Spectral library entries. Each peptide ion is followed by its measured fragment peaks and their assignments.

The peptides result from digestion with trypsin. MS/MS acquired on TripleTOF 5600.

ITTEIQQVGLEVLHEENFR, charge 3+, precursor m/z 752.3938
187.142	23	a2
197.126	13	b2-H2O
203.101	12	internal-TT
215.137	38	b2
231.095	30	internal-TE
240.096	14	?
242.146	13	?
298.172	20	b3-H2O
307.174	11	?
316.184	13	b3
326.174	13	?
332.147	14	internal-TTE
344.185	15	?
396.193	17	?
399.228	21	?
409.208	14	?
417.234	12	a4
427.217	22	b4-H2O
436.224	20	y3
445.223	25	b4
445.240	17	?
481.267	13	?
510.263	11	?
540.294	11	b5-H2O
558.321	21	b5
565.274	26	y4
671.841	33	y11^2
672.325	11	?
672.356	14	?
675.012	14	?
681.018	27	y17^3
681.343	18	?
681.368	12	?
694.315	23	y5
694.341	14	?
721.365	17	y12^2
740.384	51	?
746.395	28	prec-H2O^3
746.715	13	prec-NH3^3
831.373	52	y6
831.407	27	?
840.438	14	y14-H2O^2
849.918	21	?
905.976	50	y15^2
944.457	21	y7
944.480	23	?
970.482	17	y16^2
970.523	17	b9
1021.019	80	y17^2
1021.075	11	?
1043.519	40	y8
1071.566	20	y18^2
1172.567	36	y9
1342.677	38	y11
1342.756	15	?
1343.656	21	?
1343.703	10	?
1441.750	23	y12
1441.781	32	?
1552.768	24	y13-NH3
1569.804	35	y13
1680.851	66	y14-NH3
1697.872	100	y14
2142.094	12	y18
Match probability: 99%

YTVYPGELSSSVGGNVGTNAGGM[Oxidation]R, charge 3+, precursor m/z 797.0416
237.122	8	a2
247.105	14	b2-H2O
265.122	6	b2
284.125	12	internal-PGE
346.178	30	b3-H2O
364.171	8	?
364.189	12	b3
397.210	10	internal-PGEL
436.201	15	y4
499.250	24	?
507.234	10	y5
509.235	7	b4-H2O
525.245	7	y11^2
527.235	13	?
527.256	25	b4
553.758	7	y12^2
557.278	9	y6-CH4SO
621.275	33	y6
633.308	8	?
658.319	6	?
715.315	6	?
715.342	27	?
715.362	27	?
722.319	14	y7
761.338	15	y8-H2O
779.323	20	?
779.351	100	y8
810.365	16	b7
814.403	8	?
837.412	6	?
878.419	18	y9
922.929	8	y20-H2O^2
923.416	7	y20-NH3^2
923.444	10	b8
923.476	10	?
931.939	19	y20^2
932.454	15	?
957.478	6	?
977.464	6	?
985.453	10	?
996.528	7	?
1010.486	11	b9
1042.510	15	y12-CH4SO
1049.493	12	y11
1084.529	16	?
1089.473	8	y12-NH3
1106.477	10	?
1106.505	17	y12
1106.535	8	?
1148.521	11	?
1166.556	12	b11-H2O
1181.636	7	?
1184.529	6	b11
1205.576	7	y13
1265.626	7	b12-H2O
1283.629	7	b12
1511.702	7	b15
1561.731	7	y17-H2O
1592.887	17	?
1610.768	39	b16
1667.781	6	b17
2025.929	13	y21
2106.990	6	y22-H2O
2371.095	42	?
Match probability: 99%